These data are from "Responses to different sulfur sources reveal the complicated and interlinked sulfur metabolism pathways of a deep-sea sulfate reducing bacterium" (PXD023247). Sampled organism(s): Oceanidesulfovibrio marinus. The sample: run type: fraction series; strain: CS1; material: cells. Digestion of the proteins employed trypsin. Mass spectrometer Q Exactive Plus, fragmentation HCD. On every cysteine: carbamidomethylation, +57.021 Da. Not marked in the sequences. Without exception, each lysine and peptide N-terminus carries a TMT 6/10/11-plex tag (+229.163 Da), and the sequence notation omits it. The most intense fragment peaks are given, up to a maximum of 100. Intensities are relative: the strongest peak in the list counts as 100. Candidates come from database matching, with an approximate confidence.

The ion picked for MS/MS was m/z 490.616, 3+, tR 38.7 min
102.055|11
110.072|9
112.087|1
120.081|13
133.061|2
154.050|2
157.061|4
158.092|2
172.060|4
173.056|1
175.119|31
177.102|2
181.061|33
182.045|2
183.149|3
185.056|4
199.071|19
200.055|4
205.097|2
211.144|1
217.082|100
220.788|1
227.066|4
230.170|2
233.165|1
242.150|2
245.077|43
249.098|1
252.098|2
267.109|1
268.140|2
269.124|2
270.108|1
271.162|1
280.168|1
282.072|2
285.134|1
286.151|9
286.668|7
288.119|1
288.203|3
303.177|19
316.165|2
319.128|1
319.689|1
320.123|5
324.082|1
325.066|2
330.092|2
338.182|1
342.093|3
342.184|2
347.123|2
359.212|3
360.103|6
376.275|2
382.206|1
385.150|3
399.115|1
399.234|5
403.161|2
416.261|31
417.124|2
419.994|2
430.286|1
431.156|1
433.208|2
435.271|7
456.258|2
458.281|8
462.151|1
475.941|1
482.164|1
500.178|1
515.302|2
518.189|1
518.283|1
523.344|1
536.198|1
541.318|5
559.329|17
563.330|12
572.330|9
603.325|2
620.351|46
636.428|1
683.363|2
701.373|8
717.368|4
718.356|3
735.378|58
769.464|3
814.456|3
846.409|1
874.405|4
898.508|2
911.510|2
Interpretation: EVTPLEHFLR (very strong)
Matched intensity: 24%; Measured neutral mass: 1468.826 Da; Order not shown by the fragments: none
Annotated peaks: 175.12 (y1 +R) | 288.20 (y2 +L) | 435.27 (y3 +F) | 572.33 (y4 +H) | 286.67 (y4²⁺) | 701.37 (y5 +E) | 814.46 (y6 +L) | 911.51 (y7 +P) | 456.26 (y7²⁺) | 359.21 (b1 +E) | 458.28 (b2 +V) | 559.33 (b3 +T) | 769.46 (b5 +PL) | 898.51 (b6 +E) | 518.28 (b7²⁺ +H) | 158.09 (y1-NH3) | 683.36 (y5-H2O) | 342.18 (y5-H2O²⁺) | 541.32 (b3-H2O) | 430.29 (a2) | 102.06 (immonium E) | 110.07 (immonium H) | 112.09 (immonium R-NH3) | 120.08 (immonium F) | 230.17 (cleaved tag)